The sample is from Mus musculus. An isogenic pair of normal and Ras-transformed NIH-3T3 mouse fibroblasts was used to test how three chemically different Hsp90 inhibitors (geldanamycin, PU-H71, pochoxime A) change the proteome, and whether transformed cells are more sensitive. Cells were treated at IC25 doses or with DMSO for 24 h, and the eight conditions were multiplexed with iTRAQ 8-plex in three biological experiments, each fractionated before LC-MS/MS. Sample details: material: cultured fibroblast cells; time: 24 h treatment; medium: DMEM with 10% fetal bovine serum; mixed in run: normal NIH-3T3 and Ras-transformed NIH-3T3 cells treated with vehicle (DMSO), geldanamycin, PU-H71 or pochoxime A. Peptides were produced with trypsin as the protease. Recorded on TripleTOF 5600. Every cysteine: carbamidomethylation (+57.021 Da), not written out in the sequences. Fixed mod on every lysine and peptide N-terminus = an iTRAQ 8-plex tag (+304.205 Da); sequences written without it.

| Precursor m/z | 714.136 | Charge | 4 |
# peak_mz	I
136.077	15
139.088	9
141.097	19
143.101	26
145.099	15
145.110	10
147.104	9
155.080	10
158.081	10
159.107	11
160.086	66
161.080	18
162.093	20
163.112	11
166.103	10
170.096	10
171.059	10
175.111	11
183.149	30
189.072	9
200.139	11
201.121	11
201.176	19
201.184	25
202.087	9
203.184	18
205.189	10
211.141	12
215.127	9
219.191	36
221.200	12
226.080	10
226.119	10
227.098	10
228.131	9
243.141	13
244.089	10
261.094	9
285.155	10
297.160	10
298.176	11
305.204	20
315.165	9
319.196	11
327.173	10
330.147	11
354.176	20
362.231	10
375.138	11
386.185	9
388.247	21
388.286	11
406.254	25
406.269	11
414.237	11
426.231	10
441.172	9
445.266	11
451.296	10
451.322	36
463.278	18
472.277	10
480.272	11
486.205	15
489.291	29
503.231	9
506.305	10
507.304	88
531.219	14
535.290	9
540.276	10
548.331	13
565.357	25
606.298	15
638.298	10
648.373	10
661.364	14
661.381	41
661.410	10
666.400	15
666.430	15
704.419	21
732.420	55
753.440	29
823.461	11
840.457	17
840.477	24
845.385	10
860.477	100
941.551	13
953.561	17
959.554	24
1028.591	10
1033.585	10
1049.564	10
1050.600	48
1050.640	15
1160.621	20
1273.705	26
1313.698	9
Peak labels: b6 at 860.477, b2 at 507.304, b5 at 732.420, y7 at 1050.600, b4 at 661.381, y1 at 451.322, b2-H2O at 489.291, y4 at 753.440, b10 at 1273.705, b1 at 406.254, y2 at 565.357, y5 at 840.477, b7 at 959.554, internal PGAQ at 354.176, b9 at 1160.621, y6 at 953.561, y3 at 666.400, y2-NH3 at 548.331, b7-H2O at 941.551, internal PLS at 298.176, y5-NH3 at 823.461, internal VSNL at 414.237, internal PGAQVS at 540.276, internal NLG at 285.155, internal PGA at 226.119, y7-NH3 at 1033.585, b11-NH3 at 1313.698, internal QVS at 315.165
ID: TTPGAQVSNLGMENVPLSSTNK
Est. probability: 99%
Other possibilities: none found
Mods: only the fixed ones
Theoretical neutral mass: 2852.5163 Da
Matched intensity: 43%
Bonds covered: 15 of 21
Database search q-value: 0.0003
Order taken from the database: P3-G4, S8-N9, G11-V15